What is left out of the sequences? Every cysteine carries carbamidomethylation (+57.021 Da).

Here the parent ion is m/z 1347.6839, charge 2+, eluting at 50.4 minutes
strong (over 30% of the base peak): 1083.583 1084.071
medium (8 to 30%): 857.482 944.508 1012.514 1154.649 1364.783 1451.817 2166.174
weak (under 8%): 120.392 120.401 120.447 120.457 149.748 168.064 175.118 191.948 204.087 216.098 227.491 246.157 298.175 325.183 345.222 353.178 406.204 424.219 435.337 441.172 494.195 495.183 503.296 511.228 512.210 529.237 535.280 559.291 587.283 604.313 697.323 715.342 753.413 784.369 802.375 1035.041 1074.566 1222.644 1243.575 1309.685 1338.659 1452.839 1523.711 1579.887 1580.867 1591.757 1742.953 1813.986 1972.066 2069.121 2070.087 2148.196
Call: NTNAGAPPGTAYQSPLPLSPGSLSAVAR
Reliability: 90%
Calculated mass: 2693.3773 Da | Mass error: -8.9 ppm | Intensity explained: 63% | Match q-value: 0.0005 | Order not shown by the fragments: N1-T2, N3-A6, G9-T10, P15-L16, P17-L18, P20-L23, S24-A25
Assigned peaks: y1 at 175.118, b2 at 216.098, y2 at 246.157, int(SPL) at 298.175, y3 at 345.222, int(PPGTA) at 424.219, b5-NH3 at 441.172, y5 at 503.296, b6-H2O at 511.228, b6-NH3 at 512.210, b6 at 529.237, int(PPGTAY) at 587.283, y9 at 857.482, y10 at 944.508, y21++ at 1035.041, y22-H2O++ at 1074.566, y22++ at 1083.583, y12 at 1154.649, b13 at 1243.575, y14 at 1364.783, y15 at 1451.817, b16-NH3 at 1523.711, y16 at 1579.887, y17 at 1742.953, y18 at 1813.986, y20 at 1972.066, y21 at 2069.121, y22 at 2166.174

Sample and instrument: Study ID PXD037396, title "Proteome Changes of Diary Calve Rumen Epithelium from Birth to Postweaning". The biological material was derived from Bos taurus. Cleaved with trypsin. Instrument: Q Exactive HF, HCD.